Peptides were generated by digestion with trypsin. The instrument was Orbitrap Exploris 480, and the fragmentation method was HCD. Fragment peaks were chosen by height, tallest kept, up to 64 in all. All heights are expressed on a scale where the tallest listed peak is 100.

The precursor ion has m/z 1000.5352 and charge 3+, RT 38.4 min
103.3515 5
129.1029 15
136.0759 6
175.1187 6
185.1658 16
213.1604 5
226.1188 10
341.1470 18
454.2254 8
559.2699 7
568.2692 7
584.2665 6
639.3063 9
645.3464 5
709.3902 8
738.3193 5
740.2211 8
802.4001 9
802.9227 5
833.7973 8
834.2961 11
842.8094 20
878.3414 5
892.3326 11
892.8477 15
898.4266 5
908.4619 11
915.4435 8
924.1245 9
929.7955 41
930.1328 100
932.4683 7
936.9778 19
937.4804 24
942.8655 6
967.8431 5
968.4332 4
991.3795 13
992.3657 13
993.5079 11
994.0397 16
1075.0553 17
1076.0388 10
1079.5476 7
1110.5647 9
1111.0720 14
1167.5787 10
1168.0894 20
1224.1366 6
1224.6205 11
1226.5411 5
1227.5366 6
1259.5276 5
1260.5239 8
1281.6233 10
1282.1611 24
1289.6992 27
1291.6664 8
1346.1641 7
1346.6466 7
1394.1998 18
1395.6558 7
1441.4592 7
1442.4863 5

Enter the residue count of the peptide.
Length: 27 residues.

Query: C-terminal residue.
Arginine (R)

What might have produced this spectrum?
VLPQDLNAYLGPDADKPLFSQEQTALR 0.90

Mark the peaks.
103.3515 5 ?
129.1029 15 ?
136.0759 6 imm Y
175.1187 6 y1
185.1658 16 a2
213.1604 5 b2
226.1188 10 ?
341.1470 18 int. PQD
454.2254 8 int. LPQD
559.2699 7 ?
568.2692 7 int. PQDLN
584.2665 6 ?
639.3063 9 int. PQDLNA
645.3464 5 y11++
709.3902 8 y12++
738.3193 5 ?
740.2211 8 ?
802.4001 9 ?
802.9227 5 ?
833.7973 8 ?
834.2961 11 ?
842.8094 20 ?
878.3414 5 ?
892.3326 11 ?
892.8477 15 ?
898.4266 5 ?
908.4619 11 y16++
915.4435 8 y8-NH3
924.1245 9 ?
929.7955 41 y25+++
930.1328 100 y25+++ isotope
932.4683 7 y8
936.9778 19 y17++
937.4804 24 y17++ isotope
942.8655 6 ?
967.8431 5 ?
968.4332 4 ?
991.3795 13 ?
992.3657 13 ?
993.5079 11 y18++
994.0397 16 ?
1075.0553 17 y19++
1076.0388 10 ?
1079.5476 7 y9
1110.5647 9 y20++
1111.0720 14 y20++ isotope
1167.5787 10 y21++
1168.0894 20 y21++ isotope
1224.1366 6 y22++
1224.6205 11 ?
1226.5411 5 ?
1227.5366 6 ?
1259.5276 5 ?
1260.5239 8 ?
1281.6233 10 y23++
1282.1611 24 ?
1289.6992 27 y11
1291.6664 8 ?
1346.1641 7 ?
1346.6466 7 ?
1394.1998 18 y25++
1395.6558 7 ?
1441.4592 7 ?
1442.4863 5 ?